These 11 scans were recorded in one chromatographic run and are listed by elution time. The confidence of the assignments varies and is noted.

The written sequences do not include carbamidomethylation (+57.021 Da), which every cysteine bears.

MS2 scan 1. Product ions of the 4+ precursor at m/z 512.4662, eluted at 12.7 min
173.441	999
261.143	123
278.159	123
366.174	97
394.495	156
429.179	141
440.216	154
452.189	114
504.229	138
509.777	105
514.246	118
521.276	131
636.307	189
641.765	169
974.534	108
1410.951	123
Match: TGKCEHCHGTGGEDDKMK
Estimated probability: 0.60
Assignments: 521.276 y4+; 261.143 y4++; 636.307 y5+; 641.765 b12++

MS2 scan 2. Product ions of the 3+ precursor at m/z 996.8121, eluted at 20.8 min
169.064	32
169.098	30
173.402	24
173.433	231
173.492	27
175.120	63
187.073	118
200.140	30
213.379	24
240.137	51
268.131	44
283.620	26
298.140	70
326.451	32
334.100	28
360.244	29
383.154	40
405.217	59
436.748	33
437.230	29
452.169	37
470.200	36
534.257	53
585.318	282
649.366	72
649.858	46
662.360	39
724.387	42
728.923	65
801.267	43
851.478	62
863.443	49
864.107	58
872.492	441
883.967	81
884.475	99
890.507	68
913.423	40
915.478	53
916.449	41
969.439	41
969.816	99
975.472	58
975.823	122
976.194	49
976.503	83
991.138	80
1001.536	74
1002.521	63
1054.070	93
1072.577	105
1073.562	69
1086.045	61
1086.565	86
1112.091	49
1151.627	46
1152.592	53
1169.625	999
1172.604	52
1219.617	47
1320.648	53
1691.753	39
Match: EGVDSNTDSPIRM[Oxidation]DSAKPAEPLKETER
Estimated probability: 0.90
Assignments: 175.120 y1+; 405.217 y3+; 534.257 y4+; 662.360 y5+; 872.492 y7+; 436.748 y7++; 1001.536 y8+; 1072.577 y9+; 1169.625 y10+; 585.318 y10++; 649.366 y11++; 187.073 b2+; 1691.753 b16+; 1151.627 y10-H2O+; 1152.592 y10-NH3+; 169.064 b2-H2O+; 268.131 b3-H2O+; 383.154 b4-H2O+; 470.200 b5-H2O+; 991.138 precursor-NH3+++; 169.098 internal-PA; 200.140 internal-AK

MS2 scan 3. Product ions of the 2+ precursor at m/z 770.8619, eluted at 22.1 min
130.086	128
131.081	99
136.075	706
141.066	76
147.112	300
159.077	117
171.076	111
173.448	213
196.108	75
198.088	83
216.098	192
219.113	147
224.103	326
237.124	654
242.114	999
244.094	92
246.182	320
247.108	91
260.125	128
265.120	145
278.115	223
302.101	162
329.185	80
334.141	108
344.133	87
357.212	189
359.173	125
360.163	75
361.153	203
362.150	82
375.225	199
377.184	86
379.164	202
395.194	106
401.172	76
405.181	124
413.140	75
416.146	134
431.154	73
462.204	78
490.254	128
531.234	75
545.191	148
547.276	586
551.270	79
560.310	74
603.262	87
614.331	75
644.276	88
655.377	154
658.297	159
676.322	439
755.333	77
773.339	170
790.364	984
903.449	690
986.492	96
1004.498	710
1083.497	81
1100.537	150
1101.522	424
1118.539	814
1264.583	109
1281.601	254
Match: ASTYNTLNEGDEVK
Estimated probability: 0.99
Assignments: 147.112 y1+; 246.182 y2+; 375.225 y3+; 490.254 y4+; 547.276 y5+; 676.322 y6+; 790.364 y7+; 903.449 y8+; 1004.498 y9+; 1118.539 y10+; 1281.601 y11+; 159.077 b2+; 260.125 b3+; 130.086 y1-NH3+; 357.212 y3-H2O+; 773.339 y7-NH3+; 986.492 y9-H2O+; 1100.537 y10-H2O+; 1101.522 y10-NH3+; 1264.583 y11-NH3+; 141.066 b2-H2O+; 242.114 b3-H2O+; 405.181 b4-H2O+; 131.081 a2+; 198.088 internal-NT-H2O; 216.098 internal-NT; 237.124 internal-TY-CO; 244.094 internal-NE; 247.108 internal-TY-H2O; 265.120 internal-TY; 278.115 internal-YN; 302.101 internal-EGD; 329.185 internal-NTL; 361.153 internal-TYN-H2O; 379.164 internal-TYN; 401.172 internal-GDEV; 416.146 internal-NEGD; 136.075 Imm-Y

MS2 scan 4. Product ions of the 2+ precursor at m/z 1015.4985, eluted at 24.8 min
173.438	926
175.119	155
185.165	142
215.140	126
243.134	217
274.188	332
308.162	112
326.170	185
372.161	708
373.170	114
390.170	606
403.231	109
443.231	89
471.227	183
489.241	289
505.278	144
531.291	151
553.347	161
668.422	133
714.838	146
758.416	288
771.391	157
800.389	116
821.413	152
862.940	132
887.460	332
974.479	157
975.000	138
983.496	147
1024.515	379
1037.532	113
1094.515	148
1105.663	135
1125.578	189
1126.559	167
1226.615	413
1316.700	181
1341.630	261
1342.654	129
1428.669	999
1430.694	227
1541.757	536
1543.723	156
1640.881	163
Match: ELM[Oxidation]VISDTTHEQVQEVR
Estimated probability: 0.99
Assignments: 175.119 y1+; 274.188 y2+; 403.231 y3+; 531.291 y4+; 758.416 y6+; 887.460 y7+; 1024.515 y8+; 1125.578 y9+; 1226.615 y10+; 1341.630 y11+; 1428.669 y12+; 714.838 y12++; 1541.757 y13+; 771.391 y13++; 243.134 b2+; 390.170 b3+; 489.241 b4+; 326.170 b3-CH4SO+; 372.161 b3-H2O+; 471.227 b4-H2O+; 215.140 a2+; 983.496 precursor-CH4SO++

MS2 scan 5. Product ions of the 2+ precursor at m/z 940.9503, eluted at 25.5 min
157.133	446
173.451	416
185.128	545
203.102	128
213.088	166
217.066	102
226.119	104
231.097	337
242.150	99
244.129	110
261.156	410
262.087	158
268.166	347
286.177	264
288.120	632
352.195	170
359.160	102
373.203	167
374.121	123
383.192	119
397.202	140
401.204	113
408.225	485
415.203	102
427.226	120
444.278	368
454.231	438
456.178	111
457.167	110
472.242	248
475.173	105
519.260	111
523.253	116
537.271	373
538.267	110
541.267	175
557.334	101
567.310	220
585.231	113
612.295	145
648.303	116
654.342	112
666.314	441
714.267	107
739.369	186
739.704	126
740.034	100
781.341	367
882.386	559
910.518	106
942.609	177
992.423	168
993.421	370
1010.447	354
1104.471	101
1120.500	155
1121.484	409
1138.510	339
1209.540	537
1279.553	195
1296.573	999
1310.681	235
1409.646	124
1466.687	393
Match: ALTEGLSAQQTDEEFNK
Estimated probability: 0.99
Assignments: 261.156 y2+; 408.225 y3+; 537.271 y4+; 666.314 y5+; 781.341 y6+; 882.386 y7+; 1010.447 y8+; 1138.510 y9+; 1209.540 y10+; 1296.573 y11+; 1409.646 y12+; 1466.687 y13+; 185.128 b2+; 286.177 b3+; 472.242 b5+; 244.129 y2-NH3+; 519.260 y4-H2O+; 648.303 y5-H2O+; 992.423 y8-H2O+; 993.421 y8-NH3+; 1120.500 y9-H2O+; 1121.484 y9-NH3+; 1279.553 y11-NH3+; 268.166 b3-H2O+; 454.231 b5-H2O+; 567.310 b6-H2O+; 654.342 b7-H2O+; 157.133 a2+; 203.102 internal-TE-CO; 213.088 internal-TE-H2O; 231.097 internal-TE; 288.120 internal-TEG; 374.121 internal-DEE; 401.204 internal-LTEG

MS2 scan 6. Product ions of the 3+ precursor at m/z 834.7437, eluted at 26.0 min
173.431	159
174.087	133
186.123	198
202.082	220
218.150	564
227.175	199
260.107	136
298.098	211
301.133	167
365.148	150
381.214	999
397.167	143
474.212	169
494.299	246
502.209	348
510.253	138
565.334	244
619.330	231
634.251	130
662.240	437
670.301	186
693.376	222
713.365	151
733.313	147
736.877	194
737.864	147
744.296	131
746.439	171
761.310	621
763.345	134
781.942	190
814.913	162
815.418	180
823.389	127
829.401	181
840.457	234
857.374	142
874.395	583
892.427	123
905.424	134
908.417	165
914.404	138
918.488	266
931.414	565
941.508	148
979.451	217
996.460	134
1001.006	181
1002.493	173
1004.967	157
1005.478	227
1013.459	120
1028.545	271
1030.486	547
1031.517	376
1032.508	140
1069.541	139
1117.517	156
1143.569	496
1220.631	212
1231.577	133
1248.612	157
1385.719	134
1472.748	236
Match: NSYHCVIGVSGGKDSTFQAIYAK
Estimated probability: 0.99
Assignments: 218.150 y2+; 381.214 y3+; 494.299 y4+; 565.334 y5+; 840.457 y7+; 941.508 y8+; 1028.545 y9+; 1143.569 y10+; 1385.719 y13+; 1472.748 y14+; 736.877 y14++; 814.913 y16++; 1001.006 y19++; 1069.541 y20++; 713.365 y20+++; 202.082 b2+; 365.148 b3+; 502.209 b4+; 662.240 b5+; 761.310 b6+; 874.395 b7+; 931.414 b8+; 1030.486 b9+; 1117.517 b10+; 1231.577 b12+; 905.424 b17++; 1004.967 b19++; 857.374 b7-NH3+; 1013.459 b9-NH3+; 996.460 b19-NH3++; 174.087 a2+; 474.212 a4+; 733.313 a6+; 1002.493 a9+; 186.123 internal-GK; 260.107 internal-CV; 298.098 internal-HC; 301.133 internal-YH; 397.167 internal-HCV; 510.253 internal-HCVI; 815.418 y16++ isotope; 1005.478 b19++ isotope

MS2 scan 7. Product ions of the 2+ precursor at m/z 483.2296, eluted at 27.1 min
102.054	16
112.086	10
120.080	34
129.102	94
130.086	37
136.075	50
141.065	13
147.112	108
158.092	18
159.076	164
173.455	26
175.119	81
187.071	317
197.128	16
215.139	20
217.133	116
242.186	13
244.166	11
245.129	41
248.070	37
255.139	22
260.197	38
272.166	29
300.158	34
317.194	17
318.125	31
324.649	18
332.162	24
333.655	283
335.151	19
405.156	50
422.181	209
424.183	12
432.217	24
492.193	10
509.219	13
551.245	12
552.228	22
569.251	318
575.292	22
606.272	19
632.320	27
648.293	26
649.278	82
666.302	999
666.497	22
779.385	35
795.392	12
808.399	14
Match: DALPFSCR
Estimated probability: 0.50
Runners-up: DAIPFSCR (0.50)
I/L variants: identical fragment masses.
Assignments (first sequence): 175.119 y1+; 335.151 y2+; 422.181 y3+; 569.251 y4+; 666.302 y5+; 333.655 y5++; 779.385 y6+; 187.071 b2+; 300.158 b3+; 158.092 y1-NH3+; 318.125 y2-NH3+; 405.156 y3-NH3+; 551.245 y4-H2O+; 552.228 y4-NH3+; 648.293 y5-H2O+; 649.278 y5-NH3+; 324.649 y5-H2O++; 159.076 a2+; 217.133 internal-PF-CO; 245.129 internal-PF; 248.070 internal-SC; 332.162 internal-PFS; 492.193 internal-PFSC; 112.086 Imm-R-NH3; 120.080 Imm-F

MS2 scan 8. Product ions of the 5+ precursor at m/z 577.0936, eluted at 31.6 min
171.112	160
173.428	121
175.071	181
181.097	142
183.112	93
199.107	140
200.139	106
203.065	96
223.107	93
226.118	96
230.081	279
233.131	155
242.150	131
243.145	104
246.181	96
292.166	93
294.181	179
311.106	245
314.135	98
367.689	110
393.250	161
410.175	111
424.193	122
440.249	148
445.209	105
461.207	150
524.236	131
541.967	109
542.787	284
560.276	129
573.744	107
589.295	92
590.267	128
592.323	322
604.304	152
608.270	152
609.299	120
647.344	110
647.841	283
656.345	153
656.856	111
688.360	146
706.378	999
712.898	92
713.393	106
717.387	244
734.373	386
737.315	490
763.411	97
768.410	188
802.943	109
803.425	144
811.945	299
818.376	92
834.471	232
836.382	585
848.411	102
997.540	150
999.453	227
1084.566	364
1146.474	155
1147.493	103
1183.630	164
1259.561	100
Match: DSNKYEVYM[Oxidation]LPTLQVSYKPTDFVK
Estimated probability: 0.99
Assignments: 246.181 y2+; 393.250 y3+; 706.378 y6+; 834.471 y7+; 997.540 y8+; 1084.566 y9+; 542.787 y9++; 1183.630 y10+; 592.323 y10++; 656.345 y11++; 712.898 y12++; 763.411 y13++; 811.945 y14++; 203.065 b2+; 445.209 b4+; 223.107 b4++; 608.270 b5+; 737.315 b6+; 836.382 b7+; 999.453 b8+; 1146.474 b9+; 573.744 b9++; 1259.561 b10+; 688.360 y6-H2O+; 647.344 y11-H2O++; 647.841 y11-NH3++; 802.943 y14-H2O++; 803.425 y14-NH3++; 590.267 b5-H2O+; 818.376 b7-H2O+; 410.175 b7-NH3++; 175.071 a2+; 171.112 internal-PT-CO; 181.097 internal-PT-H2O; 199.107 internal-PT; 242.150 internal-LQ; 243.145 internal-NK; 292.166 internal-KY; 311.106 internal-YM[Oxidation]; 314.135 internal-PTD; 424.193 internal-YM[Oxidation]L; 440.249 internal-PTLQ; 461.207 internal-PTDF; 560.276 internal-PTDFV; 713.393 y12++ isotope

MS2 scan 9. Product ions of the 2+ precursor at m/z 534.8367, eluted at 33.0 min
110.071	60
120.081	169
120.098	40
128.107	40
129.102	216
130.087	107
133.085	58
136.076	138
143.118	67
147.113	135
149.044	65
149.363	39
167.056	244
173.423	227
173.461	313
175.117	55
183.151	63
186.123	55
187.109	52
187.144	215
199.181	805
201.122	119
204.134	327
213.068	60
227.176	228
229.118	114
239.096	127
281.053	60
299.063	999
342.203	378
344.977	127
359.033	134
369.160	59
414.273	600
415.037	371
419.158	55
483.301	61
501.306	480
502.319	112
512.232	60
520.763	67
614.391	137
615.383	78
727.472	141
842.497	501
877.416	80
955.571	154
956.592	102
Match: ILDLISPIGK
Estimated probability: 0.99
Assignments: 147.113 y1+; 204.134 y2+; 414.273 y4+; 501.306 y5+; 614.391 y6+; 727.472 y7+; 842.497 y8+; 955.571 y9+; 227.176 b2+; 342.203 b3+; 129.102 y1-H2O+; 130.087 y1-NH3+; 186.123 y2-H2O+; 187.109 y2-NH3+; 483.301 y5-H2O+; 199.181 a2+; 201.122 internal-IS; 229.118 internal-LD

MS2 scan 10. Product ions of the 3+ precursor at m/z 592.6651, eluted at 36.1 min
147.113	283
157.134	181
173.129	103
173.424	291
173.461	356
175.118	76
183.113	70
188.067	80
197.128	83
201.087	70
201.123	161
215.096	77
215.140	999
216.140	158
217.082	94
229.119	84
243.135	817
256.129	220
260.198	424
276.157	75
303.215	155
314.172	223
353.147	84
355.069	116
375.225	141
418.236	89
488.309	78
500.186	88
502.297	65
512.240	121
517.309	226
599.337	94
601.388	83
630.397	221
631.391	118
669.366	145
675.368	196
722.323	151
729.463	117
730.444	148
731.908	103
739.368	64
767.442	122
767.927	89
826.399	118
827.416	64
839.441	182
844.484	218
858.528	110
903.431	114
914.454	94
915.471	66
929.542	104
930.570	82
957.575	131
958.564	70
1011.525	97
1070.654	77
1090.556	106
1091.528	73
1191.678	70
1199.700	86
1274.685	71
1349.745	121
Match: LEALGTDFAKEILDLK
Estimated probability: 0.99
Assignments: 147.113 y1+; 260.198 y2+; 375.225 y3+; 488.309 y4+; 601.388 y5+; 730.444 y6+; 858.528 y7+; 1191.678 y10+; 1349.745 y12+; 675.368 y12++; 731.908 y13++; 767.442 y14++; 243.135 b2+; 314.172 b3+; 1274.685 y11-H2O+; 215.140 a2+; 201.087 internal-EA; 201.123 internal-LD-CO; 217.082 internal-TD; 229.119 internal-LD

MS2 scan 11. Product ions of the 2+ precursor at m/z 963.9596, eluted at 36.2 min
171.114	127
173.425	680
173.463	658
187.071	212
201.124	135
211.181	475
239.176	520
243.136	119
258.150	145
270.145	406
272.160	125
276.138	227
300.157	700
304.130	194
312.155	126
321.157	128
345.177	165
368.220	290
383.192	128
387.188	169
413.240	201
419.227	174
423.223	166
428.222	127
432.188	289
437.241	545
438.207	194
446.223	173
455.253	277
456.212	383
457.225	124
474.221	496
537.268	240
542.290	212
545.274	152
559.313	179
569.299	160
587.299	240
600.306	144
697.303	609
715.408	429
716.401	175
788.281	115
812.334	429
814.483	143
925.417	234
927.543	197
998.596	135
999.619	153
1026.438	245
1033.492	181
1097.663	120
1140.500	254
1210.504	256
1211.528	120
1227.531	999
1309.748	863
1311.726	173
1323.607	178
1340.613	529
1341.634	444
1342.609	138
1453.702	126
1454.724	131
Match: SSLGEIISNTLDCNFEK
Estimated probability: 0.99
Assignments: 423.223 y3+; 537.268 y4+; 697.303 y5+; 812.334 y6+; 925.417 y7+; 1140.500 y9+; 1227.531 y10+; 1340.613 y11+; 1453.702 y12+; 345.177 b4+; 474.221 b5+; 587.299 b6+; 258.150 y2-H2O+; 1210.504 y10-NH3+; 1323.607 y11-NH3+; 270.145 b3-H2O+; 456.212 b5-H2O+; 569.299 b6-H2O+; 446.223 a5+; 559.313 a6+; 300.157 internal-LGE; 387.188 internal-SLGE; 413.240 internal-LGEI

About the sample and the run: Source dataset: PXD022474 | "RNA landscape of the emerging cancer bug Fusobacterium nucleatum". Species of origin: Fusobacterium nucleatum subsp. nucleatum ATCC 23726. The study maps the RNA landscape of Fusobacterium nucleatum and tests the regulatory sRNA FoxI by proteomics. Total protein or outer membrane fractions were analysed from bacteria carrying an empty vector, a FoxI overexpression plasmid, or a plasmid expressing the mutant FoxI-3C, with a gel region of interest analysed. Experimental condition: strain: ATCC 23726. Digestion of the proteins employed trypsin. How were the spectra acquired? On Orbitrap Fusion, using HCD.